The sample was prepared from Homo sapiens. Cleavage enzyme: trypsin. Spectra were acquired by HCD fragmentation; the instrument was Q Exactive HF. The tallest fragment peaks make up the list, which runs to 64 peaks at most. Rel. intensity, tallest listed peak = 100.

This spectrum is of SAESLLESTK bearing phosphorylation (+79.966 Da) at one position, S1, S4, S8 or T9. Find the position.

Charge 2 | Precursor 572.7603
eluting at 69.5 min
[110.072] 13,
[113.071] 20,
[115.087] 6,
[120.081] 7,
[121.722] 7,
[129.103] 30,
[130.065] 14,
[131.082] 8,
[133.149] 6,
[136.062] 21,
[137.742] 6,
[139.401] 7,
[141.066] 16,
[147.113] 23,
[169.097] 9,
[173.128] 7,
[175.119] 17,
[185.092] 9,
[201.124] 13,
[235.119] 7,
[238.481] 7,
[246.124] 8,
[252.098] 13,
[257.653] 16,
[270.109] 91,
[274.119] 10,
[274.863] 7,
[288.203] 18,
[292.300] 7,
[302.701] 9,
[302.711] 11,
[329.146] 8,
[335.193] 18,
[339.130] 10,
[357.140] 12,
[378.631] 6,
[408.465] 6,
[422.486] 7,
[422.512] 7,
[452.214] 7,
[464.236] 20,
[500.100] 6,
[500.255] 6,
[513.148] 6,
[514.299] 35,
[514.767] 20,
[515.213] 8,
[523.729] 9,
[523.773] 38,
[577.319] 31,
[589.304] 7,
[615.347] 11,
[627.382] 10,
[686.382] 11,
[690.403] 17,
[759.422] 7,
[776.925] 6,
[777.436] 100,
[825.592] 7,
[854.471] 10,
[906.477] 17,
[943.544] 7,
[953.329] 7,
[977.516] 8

The ion evidence from y7 at 777.436, y8 at 906.477 and y9 at 977.516 matches a modified S1 and not a modification on S4. Localization to S1 is in line with y4 at 464.236, y5 at 577.319 and y7 at 777.436; localization to S8 is not. When tested against y4 at 464.236, y5 at 577.319 and y7 at 777.436, the placement at S1 holds and the placement at T9 does not. The modification resides on S1; written in full, S(ph)AESLLESTK.

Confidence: 0.99
Peak assignments: 147.113 = y1, 335.193 = y3, 464.236 = y4, 577.319 = y5, 690.403 = y6, 777.436 = y7, 906.477 = y8, 977.516 = y9, 129.103 = y1-H2O, 759.422 = y7-H2O, 141.066 = b2-H3PO4, 270.109 = b3-H3PO4, 357.140 = b4-H3PO4, 523.773 = precursor-H3PO4^2+, 173.128 = int SL-CO, 201.124 = int SL